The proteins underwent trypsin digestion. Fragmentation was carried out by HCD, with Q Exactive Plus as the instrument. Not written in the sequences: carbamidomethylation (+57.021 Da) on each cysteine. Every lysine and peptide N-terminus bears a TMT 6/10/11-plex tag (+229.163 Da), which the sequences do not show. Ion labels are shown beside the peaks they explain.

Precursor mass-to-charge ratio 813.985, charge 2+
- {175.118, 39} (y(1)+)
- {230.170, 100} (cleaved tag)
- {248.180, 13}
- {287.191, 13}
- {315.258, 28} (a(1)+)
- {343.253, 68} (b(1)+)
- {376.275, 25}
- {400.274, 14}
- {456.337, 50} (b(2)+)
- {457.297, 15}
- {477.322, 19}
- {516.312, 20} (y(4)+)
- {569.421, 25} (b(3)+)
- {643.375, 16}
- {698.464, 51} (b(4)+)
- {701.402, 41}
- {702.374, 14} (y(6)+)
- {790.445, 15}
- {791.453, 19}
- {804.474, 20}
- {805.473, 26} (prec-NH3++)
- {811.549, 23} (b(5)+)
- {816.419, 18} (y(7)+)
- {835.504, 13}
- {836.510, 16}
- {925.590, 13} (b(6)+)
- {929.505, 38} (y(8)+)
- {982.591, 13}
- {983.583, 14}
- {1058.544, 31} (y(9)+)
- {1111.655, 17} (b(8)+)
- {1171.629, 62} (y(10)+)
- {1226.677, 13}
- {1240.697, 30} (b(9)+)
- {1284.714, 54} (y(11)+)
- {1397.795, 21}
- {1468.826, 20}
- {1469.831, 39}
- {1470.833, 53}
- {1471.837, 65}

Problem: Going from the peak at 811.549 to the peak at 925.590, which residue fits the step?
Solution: Observed difference: 114.041. Matching residue: asparagine (N). Residue mass: 114.043.

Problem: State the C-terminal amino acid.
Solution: R, that is, arginine.

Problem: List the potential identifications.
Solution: LILELNGEEIVR 99%

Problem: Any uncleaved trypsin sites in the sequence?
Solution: Missed cleavages: none.

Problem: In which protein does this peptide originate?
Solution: NADH-ubiquinone oxidoreductase 49 kDa subunit-like protein (CTHT_0057080, G0SCG0, Chaetomium thermophilum), residues 133 to 144.

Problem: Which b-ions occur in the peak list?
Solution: b1, b2, b3, b4, b5, b6, b8 and b9.

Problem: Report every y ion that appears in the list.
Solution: y1, y4, y6, y7, y8, y9, y10 and y11.